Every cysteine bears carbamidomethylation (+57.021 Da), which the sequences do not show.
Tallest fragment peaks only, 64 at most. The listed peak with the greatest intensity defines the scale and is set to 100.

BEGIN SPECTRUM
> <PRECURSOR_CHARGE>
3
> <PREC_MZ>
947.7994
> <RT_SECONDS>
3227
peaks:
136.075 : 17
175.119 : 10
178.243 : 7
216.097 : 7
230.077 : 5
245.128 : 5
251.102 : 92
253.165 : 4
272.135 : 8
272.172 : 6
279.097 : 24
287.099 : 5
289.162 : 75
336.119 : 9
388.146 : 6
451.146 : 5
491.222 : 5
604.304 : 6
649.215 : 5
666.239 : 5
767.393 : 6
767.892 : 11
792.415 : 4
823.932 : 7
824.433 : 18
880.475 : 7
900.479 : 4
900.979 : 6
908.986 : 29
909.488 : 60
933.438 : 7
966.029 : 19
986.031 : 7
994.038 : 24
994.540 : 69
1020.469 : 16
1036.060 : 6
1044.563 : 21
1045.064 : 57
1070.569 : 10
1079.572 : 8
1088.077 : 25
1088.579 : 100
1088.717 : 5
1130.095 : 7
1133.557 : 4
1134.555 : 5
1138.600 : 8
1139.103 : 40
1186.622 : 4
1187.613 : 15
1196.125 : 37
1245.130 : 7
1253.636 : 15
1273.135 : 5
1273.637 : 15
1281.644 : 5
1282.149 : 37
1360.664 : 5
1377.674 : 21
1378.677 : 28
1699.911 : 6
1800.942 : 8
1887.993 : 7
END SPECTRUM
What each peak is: 175.119 -> y1, 289.162 -> y2, 491.222 -> y4, 604.304 -> y5, 933.438 -> y9, 1020.469 -> y10, 1133.557 -> y11, 1377.674 -> y13, 767.393 -> y14(2+), 823.932 -> y15(2+), 880.475 -> y16(2+), 908.986 -> y17(2+), 994.038 -> y19(2+), 1044.563 -> y20(2+), 1088.077 -> y21(2+), 1138.600 -> y22(2+), 1196.125 -> y23(2+), 1253.636 -> y24(2+), 1282.149 -> y25(2+), 279.097 -> b2, 336.119 -> b3, 451.146 -> b4, 272.135 -> y2-NH3, 900.479 -> y17-NH3(2+), 1079.572 -> y21-NH3(2+), 1130.095 -> y22-NH3(2+), 1187.613 -> y23-NH3(2+), 1273.135 -> y25-H2O(2+), 1273.637 -> y25-NH3(2+), 649.215 -> b6-H2O, 251.102 -> a2, 230.077 -> int(DN), 245.128 -> int(PF), 136.075 -> immonium Y, 767.892 -> y14(2+)+i, 900.979 -> y17-NH3(2+)+i, 909.488 -> y17(2+)+i, 1134.555 -> y11+i, 1378.677 -> y13+i
Candidate: DYGDDTSTGLGLLRPFLSGSNALSDNR
P(correct): 0.90
Modified residues: none
Elemental formula: C120H189N35O45
Calculated mass: 2840.3577 Da
Explained intensity: 62%
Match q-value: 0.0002
Neutral mass: 2840.376 Da
Cleavage: one end was not made by the enzyme

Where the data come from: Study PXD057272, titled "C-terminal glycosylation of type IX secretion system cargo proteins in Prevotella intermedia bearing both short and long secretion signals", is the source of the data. organism=Prevotella intermedia ATCC 25611 = DSM 20706. Sample conditions: strain: ATCC 25611; medium: brain-heart infusion and tryptic soy broth with hemin, vitamin K and cysteine; time: 24 h growth. For digestion, trypsin was used. Mass spectrometer: Orbitrap Fusion Lumos.